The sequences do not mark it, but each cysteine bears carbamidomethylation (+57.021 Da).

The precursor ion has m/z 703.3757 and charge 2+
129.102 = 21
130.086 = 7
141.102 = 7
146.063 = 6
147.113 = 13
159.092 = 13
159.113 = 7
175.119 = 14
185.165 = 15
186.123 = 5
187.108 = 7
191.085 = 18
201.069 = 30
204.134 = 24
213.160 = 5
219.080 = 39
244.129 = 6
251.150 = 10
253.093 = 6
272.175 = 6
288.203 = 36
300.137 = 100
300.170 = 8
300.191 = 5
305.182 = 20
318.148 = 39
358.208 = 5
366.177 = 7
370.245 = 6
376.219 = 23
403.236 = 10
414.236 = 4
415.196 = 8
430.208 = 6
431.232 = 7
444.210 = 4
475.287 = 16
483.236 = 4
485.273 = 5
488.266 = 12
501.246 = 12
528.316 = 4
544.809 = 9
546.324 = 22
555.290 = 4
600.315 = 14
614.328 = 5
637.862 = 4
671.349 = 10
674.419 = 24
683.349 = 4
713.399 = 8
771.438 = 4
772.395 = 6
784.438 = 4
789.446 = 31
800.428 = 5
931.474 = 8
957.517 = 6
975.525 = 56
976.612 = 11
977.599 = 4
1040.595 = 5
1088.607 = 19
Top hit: MSVIWDKAVATGK, probability 0.90
Precursor mass error: -4.7 ppm
Share of listed intensity explained: 79%
Backbone bonds with an ion: 12 of 12
Assigned peaks: y1-18 129.102, y1-17 130.086, y1 147.113, immonium W 159.092, int. VI-28 185.165, y2-18 186.123, y2-17 187.108, a2 191.085, b2-18 201.069, y2 204.134, int. VI 213.160, b2 219.080, int. DK 244.129, int. IW-28 272.175, b3-18 300.137, int. IW 300.170, int. SVI 300.191, y3 305.182, b3 318.148, y4-18 358.208, int. KAVA 370.245, y4 376.219, a4 403.236, int. DKAV 414.236, int. IWD 415.196, int. WDK 430.208, b4 431.232, y5 475.287, y9^2+ 488.266, int. WDKA 501.246, y6-18 528.316, y10^2+ 544.809, y6 546.324, y12^2+ 637.862, y7 674.419, y8-18 771.438, y8 789.446, b8 931.474, y9-18 957.517, y9 975.525, y10 1088.607

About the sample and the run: The origin of the sample is Homo sapiens. Recorded for this sample: clinical group: histologically normal; time: fetal; material: ovary; extract: basic reversed-phase peptide fractionation; method: basic reversed-phase fractionation, LTQ Orbitrap Elite; fraction: 15. Peptides were generated by digestion with trypsin. Fragmented by HCD.